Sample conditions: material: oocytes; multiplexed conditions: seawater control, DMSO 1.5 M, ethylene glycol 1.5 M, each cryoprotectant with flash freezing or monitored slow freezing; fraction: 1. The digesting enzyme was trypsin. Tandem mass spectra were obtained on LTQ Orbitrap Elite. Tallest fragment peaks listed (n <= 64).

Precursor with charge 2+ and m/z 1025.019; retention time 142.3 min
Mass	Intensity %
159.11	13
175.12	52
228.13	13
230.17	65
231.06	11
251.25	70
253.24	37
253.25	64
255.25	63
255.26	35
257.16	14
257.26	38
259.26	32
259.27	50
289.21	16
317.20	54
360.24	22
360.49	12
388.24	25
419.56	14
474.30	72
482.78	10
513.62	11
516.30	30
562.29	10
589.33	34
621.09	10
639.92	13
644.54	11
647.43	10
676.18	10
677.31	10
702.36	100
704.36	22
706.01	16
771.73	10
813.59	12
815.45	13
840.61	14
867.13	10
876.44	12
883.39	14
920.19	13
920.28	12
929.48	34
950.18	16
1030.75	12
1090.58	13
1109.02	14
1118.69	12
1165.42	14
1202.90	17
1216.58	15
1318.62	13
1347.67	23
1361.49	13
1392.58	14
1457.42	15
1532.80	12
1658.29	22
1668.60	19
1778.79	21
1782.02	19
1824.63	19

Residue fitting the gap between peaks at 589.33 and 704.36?
gap=115.03; residue=aspartate (D); residue mass=115.03

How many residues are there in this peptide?
17 residues.

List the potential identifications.
(+229.16)-SAQADLNLSTDDDLSVR
Assignment confidence: near certain, 99%
Competing matches: nothing close

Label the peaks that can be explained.
175.12: y1; 230.17: tag ion; 257.16: y2-NH3; 289.21: a1; 317.20: b1; 360.24: a2; 388.24: b2; 474.30: y4; 516.30: b3; 589.33: y5; 702.36: b5; 704.36: y6; 815.45: b6; 929.48: b7; 1216.58: y11-H2O; 1347.67: y12

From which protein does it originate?
Vitellinogen open beta-sheet domain-containing protein (MGAL_10B011716, A0A8B6HL13), residues 1842 to 1858; the same sequence is also encoded elsewhere (other genes: 1).

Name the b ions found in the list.
b1, b2, b3, b5, b6 and b7.